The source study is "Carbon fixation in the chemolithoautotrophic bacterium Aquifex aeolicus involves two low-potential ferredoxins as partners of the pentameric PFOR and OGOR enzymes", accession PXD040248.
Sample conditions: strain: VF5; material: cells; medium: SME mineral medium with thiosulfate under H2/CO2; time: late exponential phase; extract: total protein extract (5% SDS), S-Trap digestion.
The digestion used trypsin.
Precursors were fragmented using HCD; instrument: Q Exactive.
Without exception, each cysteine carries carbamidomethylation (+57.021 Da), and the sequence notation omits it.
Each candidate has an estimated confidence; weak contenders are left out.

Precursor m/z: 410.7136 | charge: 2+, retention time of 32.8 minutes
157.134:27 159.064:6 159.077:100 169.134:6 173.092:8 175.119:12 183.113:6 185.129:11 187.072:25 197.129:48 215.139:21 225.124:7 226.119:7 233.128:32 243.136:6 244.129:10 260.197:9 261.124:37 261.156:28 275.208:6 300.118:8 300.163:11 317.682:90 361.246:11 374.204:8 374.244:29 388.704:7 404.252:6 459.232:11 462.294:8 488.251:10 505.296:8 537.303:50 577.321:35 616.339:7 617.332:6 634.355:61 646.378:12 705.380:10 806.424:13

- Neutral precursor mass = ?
  By the relation M = (m/z − 1.00728) × 2, M is 819.413 Da.

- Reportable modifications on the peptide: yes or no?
  No reportable modification.

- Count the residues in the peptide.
  Number of residues: 7.

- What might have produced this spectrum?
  {"DAPYLNK": 0.99}

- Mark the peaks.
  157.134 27 none
159.064 6 none
159.077 100 a2
169.134 6 none
173.092 8 none
175.119 12 none
183.113 6 none
185.129 11 none
187.072 25 b2
197.129 48 none
215.139 21 none
225.124 7 none
226.119 7 none
233.128 32 int(PY-CO)
243.136 6 none
244.129 10 y2-NH3
260.197 9 none
261.124 37 int(PY)
261.156 28 y2
275.208 6 none
300.118 8 none
300.163 11 none
317.682 90 y5++
361.246 11 none
374.204 8 none
374.244 29 y3
388.704 7 none
404.252 6 none
459.232 11 none
462.294 8 none
488.251 10 int(PYLN)
505.296 8 none
537.303 50 y4
577.321 35 none
616.339 7 none
617.332 6 y5-NH3
634.355 61 y5
646.378 12 none
705.380 10 none
806.424 13 none
Probable co-eluting peptide: LAIETAETEKK/3 at m/z 411.56, with 185.129 (b2) | 275.208 (y2) | 404.252 (y3) | 505.296 (y4) | 705.380 (y6) | 806.424 (y7)